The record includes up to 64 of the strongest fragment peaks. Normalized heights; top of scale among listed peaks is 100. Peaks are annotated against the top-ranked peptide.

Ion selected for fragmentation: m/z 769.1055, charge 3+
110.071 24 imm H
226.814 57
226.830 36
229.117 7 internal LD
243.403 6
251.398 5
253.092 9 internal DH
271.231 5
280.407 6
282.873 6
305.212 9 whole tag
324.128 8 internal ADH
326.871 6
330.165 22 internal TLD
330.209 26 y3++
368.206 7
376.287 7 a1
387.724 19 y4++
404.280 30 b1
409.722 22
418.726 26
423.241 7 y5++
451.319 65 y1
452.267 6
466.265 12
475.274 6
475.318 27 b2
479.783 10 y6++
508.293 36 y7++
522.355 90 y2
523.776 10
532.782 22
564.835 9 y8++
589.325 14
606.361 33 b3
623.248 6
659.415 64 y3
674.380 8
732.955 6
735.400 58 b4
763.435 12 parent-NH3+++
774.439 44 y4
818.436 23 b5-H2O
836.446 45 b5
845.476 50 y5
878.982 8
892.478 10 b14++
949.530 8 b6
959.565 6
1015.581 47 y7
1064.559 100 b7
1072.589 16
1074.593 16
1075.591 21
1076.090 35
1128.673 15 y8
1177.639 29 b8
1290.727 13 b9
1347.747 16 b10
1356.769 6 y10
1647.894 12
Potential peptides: {"(tmtpro)-VAMETLDLLGLADHAK(tmtpro)": 0.99}
Chemical formula: C90[13C]14H175N21[15N]4O30S; Monoisotopic mass: 2304.3008 Da; Precursor mass error: -2.7 ppm; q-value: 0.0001; Source protein: ABC transporter, ATP-binding protein (lolD2, Q6MIJ0); Protein's organism: Bdellovibrio bacteriovorus; Neutral mass: 2304.295 Da

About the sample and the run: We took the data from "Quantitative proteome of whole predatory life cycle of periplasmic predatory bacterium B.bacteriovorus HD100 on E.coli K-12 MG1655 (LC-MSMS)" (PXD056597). Material from Bdellovibrio bacteriovorus HD100 was analysed. Sample conditions: strain: HD100 and K-12 MG1655; material: cell pellet; genotype: wild type; medium: Ca/HEPES buffer. The protease used was trypsin. The mass spectrometer was Orbitrap Fusion Lumos.